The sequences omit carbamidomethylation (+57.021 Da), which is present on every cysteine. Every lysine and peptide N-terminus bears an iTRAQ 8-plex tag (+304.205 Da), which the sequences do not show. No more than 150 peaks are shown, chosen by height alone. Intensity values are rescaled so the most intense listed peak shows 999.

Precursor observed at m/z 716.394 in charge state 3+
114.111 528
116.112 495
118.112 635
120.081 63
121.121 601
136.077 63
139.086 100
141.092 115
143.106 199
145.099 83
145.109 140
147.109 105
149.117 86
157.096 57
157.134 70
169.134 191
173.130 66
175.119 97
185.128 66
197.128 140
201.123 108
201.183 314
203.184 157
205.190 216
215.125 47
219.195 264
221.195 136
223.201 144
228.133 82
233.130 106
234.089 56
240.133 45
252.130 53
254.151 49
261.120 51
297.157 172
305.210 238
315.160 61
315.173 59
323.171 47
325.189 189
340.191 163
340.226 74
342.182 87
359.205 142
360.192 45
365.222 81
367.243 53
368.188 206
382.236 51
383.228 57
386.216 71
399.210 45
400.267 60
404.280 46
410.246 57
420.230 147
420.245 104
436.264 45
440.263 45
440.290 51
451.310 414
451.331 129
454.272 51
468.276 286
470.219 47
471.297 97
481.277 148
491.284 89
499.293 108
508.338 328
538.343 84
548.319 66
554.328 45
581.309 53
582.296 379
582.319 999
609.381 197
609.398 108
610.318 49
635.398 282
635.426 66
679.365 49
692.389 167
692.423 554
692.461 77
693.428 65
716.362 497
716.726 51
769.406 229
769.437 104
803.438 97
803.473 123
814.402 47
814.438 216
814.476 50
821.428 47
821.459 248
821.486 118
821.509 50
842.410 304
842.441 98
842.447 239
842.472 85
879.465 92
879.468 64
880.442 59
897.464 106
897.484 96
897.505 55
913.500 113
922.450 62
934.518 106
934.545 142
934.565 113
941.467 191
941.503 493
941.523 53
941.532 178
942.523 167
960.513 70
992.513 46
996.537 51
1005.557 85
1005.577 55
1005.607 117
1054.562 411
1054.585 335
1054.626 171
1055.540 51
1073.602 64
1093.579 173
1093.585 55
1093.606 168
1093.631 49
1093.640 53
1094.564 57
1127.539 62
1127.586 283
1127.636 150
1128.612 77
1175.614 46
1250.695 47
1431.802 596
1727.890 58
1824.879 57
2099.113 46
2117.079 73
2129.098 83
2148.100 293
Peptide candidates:
1. YNPYVLPVQCTGK (99%)
Mods: only the fixed ones
Matched intensity: 32%
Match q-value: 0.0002
Source protein: Sodium/potassium-transporting ATPase subunit beta (ATP1B1, A0ABI7W9M3)
Location: 204-216
Peak labels: 451.31 (y1), 508.34 (y2), 609.38 (y3), 769.41 (y4), 897.48 (y5), 996.54 (y6), 1093.61 (y7), 468.28 (b1), 582.32 (b2), 679.37 (b3), 842.44 (b4), 941.50 (b5), 1054.59 (b6), 1250.70 (b8), 879.47 (y5-H2O), 880.44 (y5-NH3), 554.33 (a2), 814.44 (a4), 325.19 (int PVQ), 360.19 (int PYV), 136.08 (imm. Y), 305.21 (whole tag), 114.11 (reporter ion), 116.11 (reporter ion), 118.11 (reporter ion), 121.12 (reporter ion)

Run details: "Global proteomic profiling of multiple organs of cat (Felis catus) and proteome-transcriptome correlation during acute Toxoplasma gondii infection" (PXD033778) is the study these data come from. The sample was taken from Felis catus. Conditions of this sample: time: 7 days post-infection. The digestion used trypsin. MS instrument: TripleTOF 5600.